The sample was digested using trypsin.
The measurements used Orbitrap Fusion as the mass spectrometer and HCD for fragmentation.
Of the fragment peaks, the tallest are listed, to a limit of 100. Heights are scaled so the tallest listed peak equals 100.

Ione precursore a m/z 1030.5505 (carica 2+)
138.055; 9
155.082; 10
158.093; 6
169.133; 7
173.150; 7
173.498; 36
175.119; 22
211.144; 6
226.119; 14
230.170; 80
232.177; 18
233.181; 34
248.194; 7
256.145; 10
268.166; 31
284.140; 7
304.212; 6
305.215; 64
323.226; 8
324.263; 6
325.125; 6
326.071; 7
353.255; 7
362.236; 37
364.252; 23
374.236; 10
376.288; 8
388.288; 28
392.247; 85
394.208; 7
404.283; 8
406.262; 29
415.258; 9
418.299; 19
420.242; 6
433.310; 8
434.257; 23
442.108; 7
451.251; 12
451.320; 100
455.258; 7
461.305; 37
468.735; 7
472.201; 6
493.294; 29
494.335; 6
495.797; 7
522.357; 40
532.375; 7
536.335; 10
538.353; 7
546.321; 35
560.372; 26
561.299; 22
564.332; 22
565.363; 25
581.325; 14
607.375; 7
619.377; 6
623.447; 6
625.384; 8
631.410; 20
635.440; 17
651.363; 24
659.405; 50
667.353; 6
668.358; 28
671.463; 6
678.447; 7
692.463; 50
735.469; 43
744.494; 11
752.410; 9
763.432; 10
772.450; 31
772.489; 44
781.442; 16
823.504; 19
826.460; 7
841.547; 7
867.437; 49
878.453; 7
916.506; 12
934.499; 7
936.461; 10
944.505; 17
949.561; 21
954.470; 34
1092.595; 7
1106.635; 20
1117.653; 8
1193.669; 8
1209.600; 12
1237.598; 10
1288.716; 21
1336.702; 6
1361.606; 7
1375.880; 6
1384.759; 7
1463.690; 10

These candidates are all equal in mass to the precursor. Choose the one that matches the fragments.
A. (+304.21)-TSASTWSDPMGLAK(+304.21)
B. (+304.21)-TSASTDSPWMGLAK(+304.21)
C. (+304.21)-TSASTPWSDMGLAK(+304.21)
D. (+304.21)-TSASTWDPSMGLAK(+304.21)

Candidate B. A count of matched b and y ions gives 11 for A, 15 for B, 11 for C and 11 for D.

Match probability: 99%
Annotated peaks: 305.22 [intact tag], 406.26 [b1], 433.31 [y1-H2O], 451.32 [y1], 472.20 [int(PWMG)], 493.29 [b2], 522.36 [y2], 536.34 [a3], 546.32 [b3-H2O], 564.33 [b3], 635.44 [y3], 651.36 [b4], 692.46 [y4], 752.41 [b5], 823.50 [y5], 867.44 [b6], 936.46 [b7-H2O], 954.47 [b7], 1106.64 [y7], 1193.67 [y8], 1209.60 [a9], 1237.60 [b9]